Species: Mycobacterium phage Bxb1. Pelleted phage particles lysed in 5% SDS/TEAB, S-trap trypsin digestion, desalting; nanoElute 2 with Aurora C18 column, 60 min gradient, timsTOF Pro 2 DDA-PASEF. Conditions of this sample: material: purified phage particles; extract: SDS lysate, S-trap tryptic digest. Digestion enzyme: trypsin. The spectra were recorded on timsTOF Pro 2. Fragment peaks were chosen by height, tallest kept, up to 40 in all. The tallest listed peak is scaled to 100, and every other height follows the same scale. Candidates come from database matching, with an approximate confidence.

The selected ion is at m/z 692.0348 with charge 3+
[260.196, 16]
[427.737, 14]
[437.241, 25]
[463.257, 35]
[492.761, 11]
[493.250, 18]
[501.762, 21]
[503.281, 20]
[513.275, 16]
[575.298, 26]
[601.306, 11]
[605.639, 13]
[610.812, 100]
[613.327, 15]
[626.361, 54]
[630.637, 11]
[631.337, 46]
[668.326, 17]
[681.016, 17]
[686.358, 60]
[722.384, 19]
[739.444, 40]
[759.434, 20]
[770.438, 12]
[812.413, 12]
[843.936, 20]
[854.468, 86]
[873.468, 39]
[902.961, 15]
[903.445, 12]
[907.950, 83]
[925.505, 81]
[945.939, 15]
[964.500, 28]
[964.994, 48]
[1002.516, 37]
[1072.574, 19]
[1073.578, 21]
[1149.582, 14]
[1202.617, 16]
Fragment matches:
mz,ion
260.196,y2 +LK
503.281,y4 +NE
631.337,y5 +Q
759.434,y6 +K
873.468,y7 +N
437.241,y7(2+)
1002.516,y8 +E
501.762,y8(2+)
1149.582,y9 +F
575.298,y9(2+)
610.812,y10(2+) +A
668.326,y11(2+) +D
902.961,y15(2+)
513.275,b4
626.361,b5 +L
739.444,b6 +L
854.468,b7 +D
427.737,b7(2+)
925.505,b8 +A
463.257,b8(2+)
1072.574,b9 +F
601.306,b10(2+) +E
722.384,b12(2+) +NK
907.950,b15(2+) +QNE
964.500,b16(2+) +L
613.327,y5-H2O
492.761,y8-H2O(2+)
493.250,y8-NH3(2+)
1202.617,y10-H2O
686.358,p-NH3(3+)
964.994,b16(2+) 13C
1073.578,b9 13C
Proposed peptides:
  LRDQLLDAFENKQNELK: 99%
Molecular formula: C90H148N26O30
Calculated monoisotopic mass: 2073.0855 Da
Precursor error: -1.4 ppm
Share of listed intensity explained: 90%
Backbone bonds with an ion: 13 of 16
Taxon: Mycobacterium phage
Neutral mass: 2073.083 Da
Residues the ladder does not order: L1-R2, D3-Q4, N14-E15